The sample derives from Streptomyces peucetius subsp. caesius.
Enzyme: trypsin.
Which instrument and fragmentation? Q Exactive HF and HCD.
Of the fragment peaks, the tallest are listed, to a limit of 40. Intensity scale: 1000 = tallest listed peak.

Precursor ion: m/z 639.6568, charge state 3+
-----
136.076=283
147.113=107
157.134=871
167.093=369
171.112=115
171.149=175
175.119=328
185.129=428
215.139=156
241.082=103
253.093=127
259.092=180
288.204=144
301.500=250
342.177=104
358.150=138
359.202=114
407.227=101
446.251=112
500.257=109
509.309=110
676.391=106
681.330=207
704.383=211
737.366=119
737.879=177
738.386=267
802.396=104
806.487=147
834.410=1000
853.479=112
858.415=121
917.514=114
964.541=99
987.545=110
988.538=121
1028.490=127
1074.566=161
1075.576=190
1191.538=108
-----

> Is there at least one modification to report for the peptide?
Yes; carbamidomethylation on H9.

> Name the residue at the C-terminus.
Arginine (R).

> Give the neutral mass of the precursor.
1915.949 Da, calculated as (m/z − 1.00728) × 3.

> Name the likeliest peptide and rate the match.
#1 AIEEIGLYH(cam)PTYNPSR | 90%

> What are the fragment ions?
834.410: y7, 157.134: a2, 185.129: b2, 175.119: y1, 136.076: imm. Y, 738.386: y12 2+ isotope, 681.330: y11 2+, 259.092: int. EE, 737.879: y12 2+, 358.150: int. YH(cam), 1028.490: y8, 858.415: y14-NH3 2+, 737.366: y6, 171.112: int. IG, 359.202: y3, 1191.538: y9, 802.396: y13 2+, 342.177: y3-NH3, 241.082: int. EE-H2O

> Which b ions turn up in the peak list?
b2.

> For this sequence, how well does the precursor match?
m/z calculated: 639.6549. Resulting error: +3.0 ppm.

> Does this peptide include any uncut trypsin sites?
No missed cleavages.